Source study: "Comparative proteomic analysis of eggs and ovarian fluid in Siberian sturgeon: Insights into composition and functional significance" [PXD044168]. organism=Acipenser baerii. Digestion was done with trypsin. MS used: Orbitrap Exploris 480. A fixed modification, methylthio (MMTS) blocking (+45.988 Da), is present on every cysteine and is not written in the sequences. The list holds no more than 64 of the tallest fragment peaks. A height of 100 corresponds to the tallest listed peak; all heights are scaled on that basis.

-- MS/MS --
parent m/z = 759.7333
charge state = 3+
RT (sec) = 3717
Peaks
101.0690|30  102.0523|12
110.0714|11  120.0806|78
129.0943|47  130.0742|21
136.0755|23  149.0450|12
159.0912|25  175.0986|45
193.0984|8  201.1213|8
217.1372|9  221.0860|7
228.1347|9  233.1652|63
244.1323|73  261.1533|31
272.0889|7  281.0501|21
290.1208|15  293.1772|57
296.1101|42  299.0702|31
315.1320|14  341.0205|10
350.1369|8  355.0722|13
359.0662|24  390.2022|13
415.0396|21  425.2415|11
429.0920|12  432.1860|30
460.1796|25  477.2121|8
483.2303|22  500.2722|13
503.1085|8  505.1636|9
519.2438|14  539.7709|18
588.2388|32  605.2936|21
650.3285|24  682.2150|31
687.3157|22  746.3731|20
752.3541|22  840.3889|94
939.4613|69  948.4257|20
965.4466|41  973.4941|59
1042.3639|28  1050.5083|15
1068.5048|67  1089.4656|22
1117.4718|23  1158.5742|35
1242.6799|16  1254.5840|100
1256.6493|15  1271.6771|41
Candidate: GHLDNISNNLLIGAVNIENEK
Reliability: 90%
Mods: none; Chemical formula: C97H161N29O34; Calculated mass: 2276.1761 Da; Bond coverage: 7 of 20; Protein match: Aconitate hydratase, mitochondrial (AOXY_G33950, A0AAD8CIW6); Residues: 565-585; Neutral mass: 2276.178 Da; Stretches of unproven order: G1-I6, S7-N9, G13-V15, N16-I17, N19-K21
Peak assignments: imm(H) = 110.0714, y3 = 390.2022, b9^2 = 483.2303, y4 = 519.2438, b10^2 = 539.7709, b6 = 650.3285, y6 = 746.3731, b9-17 = 948.4257, b9 = 965.4466, y9 = 973.4941